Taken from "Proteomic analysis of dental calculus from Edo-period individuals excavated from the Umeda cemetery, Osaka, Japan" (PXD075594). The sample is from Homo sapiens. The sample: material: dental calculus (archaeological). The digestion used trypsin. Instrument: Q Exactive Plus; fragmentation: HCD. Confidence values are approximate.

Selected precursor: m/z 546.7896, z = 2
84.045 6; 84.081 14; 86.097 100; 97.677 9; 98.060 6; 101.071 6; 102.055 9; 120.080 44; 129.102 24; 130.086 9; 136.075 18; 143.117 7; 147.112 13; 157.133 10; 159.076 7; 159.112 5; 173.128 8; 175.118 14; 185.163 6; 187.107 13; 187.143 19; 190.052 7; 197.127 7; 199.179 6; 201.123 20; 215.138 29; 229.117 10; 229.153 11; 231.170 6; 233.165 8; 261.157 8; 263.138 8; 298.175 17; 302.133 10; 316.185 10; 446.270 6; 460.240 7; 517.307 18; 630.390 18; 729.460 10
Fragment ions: y1 175.118 | y4 446.270 | y5 517.307 | y6 630.390 | y7 729.460 | immonium L/I 86.097
ID: M(+15.99)N(+0.98)TVIAALSR (very likely, 85%)
Formula: C45H81N13O16S; Calculated monoisotopic mass: 1091.5645 Da; Precursor mass error: +0.1 ppm; Protein match: Corticosteroid-binding globulin (SERPINA6, P08185); Residues: 273-282; Organism: Homo sapiens; Order not fixed by the main ion series: M1-T3, A7-S9